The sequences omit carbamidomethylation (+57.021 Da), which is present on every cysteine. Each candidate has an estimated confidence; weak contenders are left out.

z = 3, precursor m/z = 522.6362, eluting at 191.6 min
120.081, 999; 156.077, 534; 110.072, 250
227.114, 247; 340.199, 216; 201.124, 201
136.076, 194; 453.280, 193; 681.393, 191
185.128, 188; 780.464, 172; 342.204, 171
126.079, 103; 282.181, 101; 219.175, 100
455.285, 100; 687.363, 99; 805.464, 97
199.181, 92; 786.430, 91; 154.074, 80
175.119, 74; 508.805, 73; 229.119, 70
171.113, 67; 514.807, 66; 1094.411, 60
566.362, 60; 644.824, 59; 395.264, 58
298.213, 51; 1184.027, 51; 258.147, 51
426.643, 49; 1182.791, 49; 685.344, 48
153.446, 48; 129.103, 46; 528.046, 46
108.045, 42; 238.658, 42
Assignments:
156.077 → y1 +H
227.114 → y2 +A
340.199 → y3 +L
453.280 → y4 +I
566.362 → y5 +I
681.393 → y6 +D
780.464 → y7 +V
201.124 → b2 +LS
258.147 → b3 +G
687.363 → b7
786.430 → b8 +V
171.113 → int. GL
185.128 → int. LA
229.119 → int. DI
298.213 → int. ILA
342.204 → int. DII
455.285 → int. DIIL
110.072 → H immonium
Top hit: LSGLTTNVVDIILAH
Confidence: firm, 99%
Could also be: none found
Mods: none
Elemental formula: C70H120N18O22
Theoretical neutral mass: 1564.8825 Da
Share of listed intensity explained: 53%
From protein: Protein NDRG3 (NDRG3, Q9UGV2)
Taxon: Homo sapiens
Stretches of unproven order: L1-S2, L4-N7

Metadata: Organism(s): Homo sapiens. The sample: material: formalin-fixed paraffin-embedded tumor tissue; clinical group: diffuse large B-cell lymphoma; mixed: patient tumor and super-SILAC cell line standard; extract: tryptic peptides, strong anion exchange fractionation. MS2 fragmentation method: HCD.